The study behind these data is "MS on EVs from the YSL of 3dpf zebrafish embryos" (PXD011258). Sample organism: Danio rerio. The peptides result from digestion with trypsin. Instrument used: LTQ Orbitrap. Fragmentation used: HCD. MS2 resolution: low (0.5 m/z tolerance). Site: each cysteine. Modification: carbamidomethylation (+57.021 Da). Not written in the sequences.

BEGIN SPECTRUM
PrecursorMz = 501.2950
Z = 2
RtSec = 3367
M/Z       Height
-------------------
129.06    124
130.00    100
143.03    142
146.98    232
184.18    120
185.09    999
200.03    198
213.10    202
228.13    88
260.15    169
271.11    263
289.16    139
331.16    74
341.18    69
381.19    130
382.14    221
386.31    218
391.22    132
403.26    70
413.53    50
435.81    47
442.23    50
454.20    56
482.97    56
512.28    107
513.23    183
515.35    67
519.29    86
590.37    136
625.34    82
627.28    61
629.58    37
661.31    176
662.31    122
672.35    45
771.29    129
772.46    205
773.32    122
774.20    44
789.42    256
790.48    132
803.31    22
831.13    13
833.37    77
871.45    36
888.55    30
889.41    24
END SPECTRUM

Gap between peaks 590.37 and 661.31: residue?
They sit 70.94 apart, and that matches alanine (A) (residue mass 71.04).

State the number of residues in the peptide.
A total of 9 residues.

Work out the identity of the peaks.
146.98 -> y1 +K | 260.15 -> y2 +L | 391.22 -> y3 +M | 519.29 -> y4 +Q | 590.37 -> y5 +A | 661.31 -> y6 +A | 331.16 -> y6²⁺ | 789.42 -> y7 +Q | 888.55 -> y8 +V | 213.10 -> b2 +LV | 341.18 -> b3 +Q | 129.06 -> y1-H2O | 871.45 -> y8-NH3 | 185.09 -> a2 | 790.48 -> y7 M+1

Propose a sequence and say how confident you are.
LVQAAQMLK
Est. probability: 99%
Next best: none